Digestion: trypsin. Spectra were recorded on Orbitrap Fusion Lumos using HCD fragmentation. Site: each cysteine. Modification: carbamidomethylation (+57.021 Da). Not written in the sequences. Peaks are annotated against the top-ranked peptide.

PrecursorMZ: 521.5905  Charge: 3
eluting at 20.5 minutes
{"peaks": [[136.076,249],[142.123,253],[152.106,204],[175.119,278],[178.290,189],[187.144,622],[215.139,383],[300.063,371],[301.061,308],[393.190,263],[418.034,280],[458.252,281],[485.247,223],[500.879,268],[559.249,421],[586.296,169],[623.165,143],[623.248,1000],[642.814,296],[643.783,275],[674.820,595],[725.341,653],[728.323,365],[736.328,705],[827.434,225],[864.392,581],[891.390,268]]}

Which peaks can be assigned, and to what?
623.248 = y5 | 736.328 = y6 | 725.341 = y12²⁺ | 187.144 = a2 | 674.820 = y11²⁺ | 864.392 = y7 | 559.249 = y5-CH4SO | 215.139 = b2 | 642.814 = y11-CH4SO²⁺ | 175.119 = y1 | 393.190 = y3 | 827.434 = b7 | 485.247 = GQGK[GG] internal

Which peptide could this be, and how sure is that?
LTGQGK[GG]QIDDAM[Oxidation]R, probability 0.99

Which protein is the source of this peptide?
AMP deaminase 1 (Ampd1, Q3V1D3), residues 6 to 18.

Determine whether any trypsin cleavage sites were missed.
No.